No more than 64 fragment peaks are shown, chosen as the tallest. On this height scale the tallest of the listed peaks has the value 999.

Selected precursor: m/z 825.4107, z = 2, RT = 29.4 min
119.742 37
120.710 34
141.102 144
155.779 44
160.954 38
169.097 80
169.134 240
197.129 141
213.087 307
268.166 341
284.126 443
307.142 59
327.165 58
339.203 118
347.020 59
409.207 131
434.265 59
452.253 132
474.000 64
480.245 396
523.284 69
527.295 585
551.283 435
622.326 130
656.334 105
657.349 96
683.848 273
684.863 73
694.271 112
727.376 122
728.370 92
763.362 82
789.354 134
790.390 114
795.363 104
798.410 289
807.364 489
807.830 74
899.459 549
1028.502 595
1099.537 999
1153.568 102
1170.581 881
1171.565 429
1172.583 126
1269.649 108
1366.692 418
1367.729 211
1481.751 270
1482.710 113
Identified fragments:
m/z 1099.537: y11
m/z 1170.581: y12
m/z 1028.502: y10
m/z 527.295: y5
m/z 899.459: y9
m/z 284.126: b3
m/z 551.283: b6
m/z 1366.692: y14
m/z 480.245: b5
m/z 268.166: internal PVA
m/z 213.087: internal PD
m/z 798.410: y8
m/z 683.848: y14 2+
m/z 169.134: internal PV-CO
m/z 141.102: a2
m/z 197.129: internal PV
m/z 452.253: a5
m/z 409.207: internal PDPV
m/z 622.326: b7
m/z 727.376: y7
m/z 339.203: internal PVAA
m/z 1269.649: y13
m/z 656.334: y6
m/z 1153.568: y12-NH3
m/z 169.097: b2
Likeliest peptide: APDPVAAETAAQ[Deamidated]GPTPR - 0.99
Molecular formula: C70H112N20O26; Monoisotopic mass: 1648.8057 Da; Share of listed intensity explained: 73%; Bonds covered: 11 of 16; Protein's organism: Homo sapiens

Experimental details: The sample is from Homo sapiens. enzyme=trypsin. MS/MS fragmentation: HCD.